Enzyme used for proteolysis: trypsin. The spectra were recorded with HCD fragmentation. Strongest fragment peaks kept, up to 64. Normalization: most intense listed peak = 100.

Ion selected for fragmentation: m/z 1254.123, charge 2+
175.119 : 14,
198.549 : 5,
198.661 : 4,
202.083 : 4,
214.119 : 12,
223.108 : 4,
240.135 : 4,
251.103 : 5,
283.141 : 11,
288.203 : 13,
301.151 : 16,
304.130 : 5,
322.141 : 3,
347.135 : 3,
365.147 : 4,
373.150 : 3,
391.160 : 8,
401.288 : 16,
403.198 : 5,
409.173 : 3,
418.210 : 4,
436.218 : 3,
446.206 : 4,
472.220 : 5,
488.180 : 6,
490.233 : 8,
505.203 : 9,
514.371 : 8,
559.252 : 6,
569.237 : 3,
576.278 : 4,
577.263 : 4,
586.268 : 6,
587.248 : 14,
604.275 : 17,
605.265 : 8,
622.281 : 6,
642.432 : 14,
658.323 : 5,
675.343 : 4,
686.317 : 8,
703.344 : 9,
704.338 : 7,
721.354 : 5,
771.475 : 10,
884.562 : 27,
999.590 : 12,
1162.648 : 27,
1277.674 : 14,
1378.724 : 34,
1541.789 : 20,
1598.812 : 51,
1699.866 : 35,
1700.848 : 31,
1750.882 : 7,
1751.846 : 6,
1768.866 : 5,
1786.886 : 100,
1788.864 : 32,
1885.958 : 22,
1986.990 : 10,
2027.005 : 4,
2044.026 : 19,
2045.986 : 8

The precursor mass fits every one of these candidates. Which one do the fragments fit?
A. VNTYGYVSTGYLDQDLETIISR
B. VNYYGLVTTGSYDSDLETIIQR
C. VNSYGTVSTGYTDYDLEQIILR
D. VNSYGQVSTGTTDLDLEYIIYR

Choice C, VNSYGTVSTGYTDYDLEQIILR. Ion types: b and y; matched: 2 for A, 2 for B, 22 for C and 5 for D.

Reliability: 99%
Ions assigned:
- 175.119: y1
- 202.083: int NS
- 214.119: b2
- 223.108: int SY-CO
- 251.103: int SY
- 283.141: b3-H2O
- 288.203: y2
- 301.151: b3
- 304.130: int YGT-H2O
- 322.141: int YGT
- 347.135: int NSY-H2O
- 365.147: int NSY
- 401.288: y3
- 409.173: int SYGT
- 446.206: b4-H2O
- 514.371: y4
- 604.275: b6-H2O
- 622.281: b6
- 642.432: y5
- 703.344: b7-H2O
- 721.354: b7
- 771.475: y6
- 884.562: y7
- 999.590: y8
- 1162.648: y9
- 1277.674: y10
- 1378.724: y11
- 1541.789: y12
- 1598.812: y13
- 1699.866: y14
- 1768.866: y15-H2O
- 1786.886: y15
- 1885.958: y16
- 1986.990: y17
- 2027.005: y18-NH3
- 2044.026: y18